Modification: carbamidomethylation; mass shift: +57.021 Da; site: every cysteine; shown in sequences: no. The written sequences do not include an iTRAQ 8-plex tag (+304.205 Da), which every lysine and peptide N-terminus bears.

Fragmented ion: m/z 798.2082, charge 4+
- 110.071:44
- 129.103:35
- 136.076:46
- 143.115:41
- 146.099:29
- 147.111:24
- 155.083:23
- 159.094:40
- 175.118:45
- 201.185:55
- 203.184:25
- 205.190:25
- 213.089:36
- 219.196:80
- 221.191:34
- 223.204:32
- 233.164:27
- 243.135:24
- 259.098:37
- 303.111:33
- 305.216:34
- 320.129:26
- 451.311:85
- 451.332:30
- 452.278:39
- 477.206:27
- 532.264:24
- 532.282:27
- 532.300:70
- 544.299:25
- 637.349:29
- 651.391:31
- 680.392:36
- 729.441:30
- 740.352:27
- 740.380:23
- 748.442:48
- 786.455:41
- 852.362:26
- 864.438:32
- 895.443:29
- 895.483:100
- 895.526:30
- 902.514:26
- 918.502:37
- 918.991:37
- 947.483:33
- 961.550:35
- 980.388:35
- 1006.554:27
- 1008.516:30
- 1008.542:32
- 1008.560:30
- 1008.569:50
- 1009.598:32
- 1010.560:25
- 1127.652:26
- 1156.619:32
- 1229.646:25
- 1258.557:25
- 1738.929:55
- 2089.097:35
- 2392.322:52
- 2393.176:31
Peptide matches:
* FVETNLFLEEIQIKEPAEK	highly likely, 90%
Modified residues: only the fixed ones
Precursor error: -2.0 ppm
Cleavages seen: 8 of 18
Protein match: N-terminal kinase-like protein (SCYL1, A0ABI8AK62)
Assignments:
| m/z | ion |
|---|---|
| 451.31 | y1 |
| 452.28 | b1 |
| 651.39 | y3 |
| 680.39 | b3 |
| 748.44 | y4 |
| 895.48 | b5 |
| 961.55 | y11++ |
| 1008.57 | b6 |
| 1009.60 | y12-NH3++ |
| 2392.32 | y15-NH3 |

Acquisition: The origin of the sample is Felis catus. The sample: time: 7 days post-infection. Protease: trypsin. For these measurements the instrument was TripleTOF 5600.